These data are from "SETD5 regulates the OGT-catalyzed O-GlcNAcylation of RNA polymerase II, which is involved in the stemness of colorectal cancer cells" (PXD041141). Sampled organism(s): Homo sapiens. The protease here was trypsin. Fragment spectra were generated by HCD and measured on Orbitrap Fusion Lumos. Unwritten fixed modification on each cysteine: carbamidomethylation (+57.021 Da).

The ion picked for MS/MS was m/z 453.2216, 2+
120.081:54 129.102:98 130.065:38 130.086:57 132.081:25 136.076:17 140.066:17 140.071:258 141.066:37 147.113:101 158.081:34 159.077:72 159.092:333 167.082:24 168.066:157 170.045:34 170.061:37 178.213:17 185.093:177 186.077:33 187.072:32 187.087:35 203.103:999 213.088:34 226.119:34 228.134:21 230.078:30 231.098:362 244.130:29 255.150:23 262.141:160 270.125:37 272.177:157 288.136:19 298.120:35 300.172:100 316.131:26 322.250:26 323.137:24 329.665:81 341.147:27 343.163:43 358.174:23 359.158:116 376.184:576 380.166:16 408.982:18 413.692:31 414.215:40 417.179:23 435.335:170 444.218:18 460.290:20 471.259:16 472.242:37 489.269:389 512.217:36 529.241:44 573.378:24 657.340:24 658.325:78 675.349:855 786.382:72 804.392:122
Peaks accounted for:
| m/z | ion |
|---|---|
| 147.11 | y1 +K |
| 262.14 | y2 +D |
| 376.18 | y3 +N |
| 489.27 | y4 +L |
| 675.35 | y5 +W |
| 804.39 | y6 +E |
| 231.10 | b2 +TE |
| 417.18 | b3 +W |
| 129.10 | y1-18 |
| 130.09 | y1-17 |
| 244.13 | y2-18 |
| 358.17 | y3-18 |
| 359.16 | y3-17 |
| 471.26 | y4-18 |
| 472.24 | y4-17 |
| 657.34 | y5-18 |
| 658.33 | y5-17 |
| 329.67 | y5-17^2 |
| 786.38 | y6-18 |
| 213.09 | b2-18 |
| 203.10 | a2 |
| 444.22 | precursor-18^2 |
| 228.13 | internal-LN |
| 230.08 | internal-ND |
| 272.18 | internal-WL-28 |
| 288.14 | internal-EW-28 |
| 298.12 | internal-EW-18 |
| 300.17 | internal-WL |
| 316.13 | internal-EW |
| 343.16 | internal-LND |
| 414.22 | internal-WLN |
| 529.24 | internal-WLND |
| 159.09 | immonium W |
Candidate sequences: {"TEWLNDK": 0.99}
Modifications: none
Molecular formula: C40H60N10O14
Calculated monoisotopic mass: 904.4290 Da
Precursor error: -0.4 ppm
Cleavages seen: 6 of 6
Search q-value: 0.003
Protein: Histone-lysine N-methyltransferase SETD5 (SETD5, Q9C0A6)
Species: Homo sapiens
Precursor neutral mass: 904.429 Da
Peptide ends: one end was not made by the enzyme
Order not fixed by the main ion series: none